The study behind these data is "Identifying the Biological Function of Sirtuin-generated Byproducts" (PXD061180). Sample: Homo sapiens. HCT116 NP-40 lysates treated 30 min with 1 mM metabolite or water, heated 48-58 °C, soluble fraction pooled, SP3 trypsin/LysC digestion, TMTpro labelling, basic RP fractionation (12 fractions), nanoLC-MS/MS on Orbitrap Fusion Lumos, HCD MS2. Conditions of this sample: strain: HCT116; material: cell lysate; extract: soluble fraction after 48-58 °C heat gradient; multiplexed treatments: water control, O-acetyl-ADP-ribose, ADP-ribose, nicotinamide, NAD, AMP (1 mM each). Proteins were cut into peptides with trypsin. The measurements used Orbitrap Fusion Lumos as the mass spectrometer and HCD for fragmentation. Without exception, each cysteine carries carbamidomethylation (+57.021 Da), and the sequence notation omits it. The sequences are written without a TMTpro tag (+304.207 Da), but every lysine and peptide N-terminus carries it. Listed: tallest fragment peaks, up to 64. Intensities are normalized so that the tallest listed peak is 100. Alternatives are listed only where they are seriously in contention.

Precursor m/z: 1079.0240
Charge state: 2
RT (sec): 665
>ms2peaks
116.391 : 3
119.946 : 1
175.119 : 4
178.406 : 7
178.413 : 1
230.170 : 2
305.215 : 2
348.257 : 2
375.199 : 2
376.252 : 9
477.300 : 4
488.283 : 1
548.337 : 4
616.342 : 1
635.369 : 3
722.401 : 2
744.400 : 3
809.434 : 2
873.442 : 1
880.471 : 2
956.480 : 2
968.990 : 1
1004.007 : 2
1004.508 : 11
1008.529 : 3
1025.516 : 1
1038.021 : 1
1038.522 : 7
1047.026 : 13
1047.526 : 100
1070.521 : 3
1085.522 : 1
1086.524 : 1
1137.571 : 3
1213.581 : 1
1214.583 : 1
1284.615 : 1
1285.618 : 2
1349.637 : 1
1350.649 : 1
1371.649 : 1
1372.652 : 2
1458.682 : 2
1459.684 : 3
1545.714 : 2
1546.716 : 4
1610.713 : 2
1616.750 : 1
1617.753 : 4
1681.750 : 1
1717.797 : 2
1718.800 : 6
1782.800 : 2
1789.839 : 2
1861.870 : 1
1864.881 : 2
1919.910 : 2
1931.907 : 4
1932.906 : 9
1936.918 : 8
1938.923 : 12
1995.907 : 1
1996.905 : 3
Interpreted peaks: 175.12 = y1, 375.20 = y3, 488.28 = y4, 616.34 = y5, 744.40 = y6, 873.44 = y7, 376.25 = b1, 477.30 = b2, 548.34 = b3, 635.37 = b4, 722.40 = b5, 809.43 = b6, 880.47 = b7, 1008.53 = b8, 1137.57 = b9, 1284.62 = b10, 956.48 = y8-CH4SO, 1085.52 = y9-CH4SO, 1213.58 = y10-CH4SO, 1371.65 = y12-CH4SO, 1458.68 = y13-CH4SO, 1545.71 = y14-CH4SO, 1616.75 = y15-CH4SO, 1717.80 = y16-CH4SO, 348.26 = a1, 1047.03 = precursor-CH4SO++, 1070.52 = precursor-NH3++, 305.22 = intact tag, 1086.52 = y9-CH4SO 13C, 1214.58 = y10-CH4SO 13C, 1285.62 = b10 13C
Interpretation: ATASSSAQEM[+15.9949]EQQLAER [firm, 99%]
Modified residues: oxidation on M10
Error: -0.3 ppm
Cleavages seen: 15 of 16
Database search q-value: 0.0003
Order not fixed by the main ion series: A15-E16